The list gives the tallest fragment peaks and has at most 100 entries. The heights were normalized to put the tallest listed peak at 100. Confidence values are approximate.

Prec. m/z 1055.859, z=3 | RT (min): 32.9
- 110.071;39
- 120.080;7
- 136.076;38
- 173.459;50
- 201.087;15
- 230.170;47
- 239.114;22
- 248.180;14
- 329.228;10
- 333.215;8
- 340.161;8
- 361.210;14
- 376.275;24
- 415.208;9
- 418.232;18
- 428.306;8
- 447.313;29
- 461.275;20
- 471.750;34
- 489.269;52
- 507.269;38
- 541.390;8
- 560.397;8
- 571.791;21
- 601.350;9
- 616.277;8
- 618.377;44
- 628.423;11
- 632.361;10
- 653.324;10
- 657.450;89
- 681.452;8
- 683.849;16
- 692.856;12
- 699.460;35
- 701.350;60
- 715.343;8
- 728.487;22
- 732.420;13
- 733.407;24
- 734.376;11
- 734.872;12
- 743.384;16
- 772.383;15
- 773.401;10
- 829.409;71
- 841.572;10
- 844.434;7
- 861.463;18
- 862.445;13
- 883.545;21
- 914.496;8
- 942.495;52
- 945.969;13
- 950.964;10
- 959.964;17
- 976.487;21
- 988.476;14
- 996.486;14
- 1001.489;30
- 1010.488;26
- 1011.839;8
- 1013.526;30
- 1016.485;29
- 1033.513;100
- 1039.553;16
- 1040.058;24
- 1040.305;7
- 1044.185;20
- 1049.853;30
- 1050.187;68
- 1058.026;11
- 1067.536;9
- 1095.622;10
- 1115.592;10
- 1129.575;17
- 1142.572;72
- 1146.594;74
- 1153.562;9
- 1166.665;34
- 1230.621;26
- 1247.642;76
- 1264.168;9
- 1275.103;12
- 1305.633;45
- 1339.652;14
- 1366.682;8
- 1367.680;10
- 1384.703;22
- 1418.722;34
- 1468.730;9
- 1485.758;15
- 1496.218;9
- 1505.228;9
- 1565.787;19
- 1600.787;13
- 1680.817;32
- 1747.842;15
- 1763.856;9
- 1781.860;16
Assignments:
1033.513 → y7
1247.642 → y9
1146.594 → y8
1142.572 → b10
829.409 → b7
1050.187 → prec-NH3+++
701.350 → b5
942.495 → b8
489.269 → b3
230.170 → tag ion
1305.633 → b11
618.377 → y3
110.071 → Imm-H
136.076 → Imm-Y
1418.722 → b12
1680.817 → b14
1013.526 → b9
1001.489 → b17-H2O++
1049.853 → prec-H2O+++
1016.485 → y7-NH3
1010.488 → b17++
1230.621 → y9-NH3
733.407 → y4
1384.703 → y10
239.114 → int. TH
976.487 → y6
461.275 → a3
1565.787 → b13
418.232 → b2
1129.575 → y8-NH3
959.964 → b16++
1781.860 → b15
683.849 → y10-H2O++
743.384 → y11++
1485.758 → y11
772.383 → b6
1747.842 → y13
201.087 → int. AE
361.210 → b1
862.445 → y5
1600.787 → y12
692.856 → y10++
734.872 → y11-NH3++
1058.026 → b18-H2O++
734.376 → y11-H2O++
1367.680 → y10-NH3
950.964 → b16-H2O++
1763.856 → b15-H2O
1468.730 → y11-NH3
601.350 → y3-NH3
914.496 → a8
1366.682 → y10-H2O
333.215 → a1
340.161 → int. THT
844.434 → y5-H2O
120.080 → Imm-F
Top hit: [+229.1629]-MGAPDAGLAEYLFDTHTLGNEN[+0.9840]K[+229.1629]QN, 0.75 / [+229.1629]-MGAPDAGLAEYLFDTHTLGN[+0.9840]ENK[+229.1629]QN, 0.25
Positional isomers that this scan does not fully resolve.
Protein: Ferritin, mitochondrial (FTMT, Q8N4E7); Position in protein: 218-242; Taxon: Homo sapiens

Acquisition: Sample from Homo sapiens. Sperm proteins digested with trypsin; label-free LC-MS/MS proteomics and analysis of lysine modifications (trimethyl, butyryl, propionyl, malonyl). Sample conditions: material: sperm from semen; clinical group: normal. The peptides result from digestion with trypsin. How were the spectra acquired? On Orbitrap Fusion, using HCD.